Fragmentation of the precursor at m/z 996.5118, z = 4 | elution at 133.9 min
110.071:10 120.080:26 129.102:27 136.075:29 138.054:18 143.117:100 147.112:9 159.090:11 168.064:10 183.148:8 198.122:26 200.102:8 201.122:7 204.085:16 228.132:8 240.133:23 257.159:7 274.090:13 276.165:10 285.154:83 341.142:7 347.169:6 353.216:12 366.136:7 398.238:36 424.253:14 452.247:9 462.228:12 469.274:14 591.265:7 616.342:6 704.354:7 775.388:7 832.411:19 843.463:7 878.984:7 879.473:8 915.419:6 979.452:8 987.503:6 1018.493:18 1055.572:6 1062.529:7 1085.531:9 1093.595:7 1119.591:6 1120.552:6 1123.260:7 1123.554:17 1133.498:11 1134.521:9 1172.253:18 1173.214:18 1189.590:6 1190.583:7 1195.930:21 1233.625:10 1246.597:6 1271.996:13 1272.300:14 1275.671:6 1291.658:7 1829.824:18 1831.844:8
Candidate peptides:
  [Carbamidomethyl]-LNLAFIANLFNRYPALHKPENQDIDWGALEGETR	40%
Measured neutral mass: 3982.018 Da
Ions assigned: {"imm(H)": 110.071, "imm(F)": 120.080, "imm(Y)": 136.075, "a1": 143.117, "imm(W)": 159.090, "int NL": 228.132, "a2": 257.159, "y2": 276.165, "b2": 285.154, "int PEN": 341.142, "b3": 398.238, "b4-NH3": 452.247, "y4": 462.228, "b4": 469.274, "y5": 591.265, "b5": 616.342, "y6": 704.354, "y7": 775.388, "y8": 832.411, "b15-H2O^2+": 879.473, "y16^2+": 915.419, "y17^2+": 979.452, "y9": 1018.493, "y28^3+": 1085.531, "y30^3+": 1172.253, "y31^3+": 1195.930, "y32^3+": 1233.625, "y11": 1246.597, "y16": 1829.824}

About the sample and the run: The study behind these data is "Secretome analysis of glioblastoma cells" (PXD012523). The biological source of the sample is Homo sapiens. The study asks which proteins glioblastoma cells secrete under hypoxia in a PERK-dependent way. Conditioned serum-free media from LN308 cells were collected after 72 h under hypoxia or normoxia, with or without the PERK inhibitor GSK2606414, and analysed by label-free shotgun proteomics. Recorded for this sample: strain: LN308 glioblastoma cell line; material: conditioned medium (secretome); medium: serum-free DMEM; extract: ethanol-precipitated proteins, tryptic digest. The proteins were cleaved with trypsin. Spectra were recorded on Q Exactive using HCD fragmentation.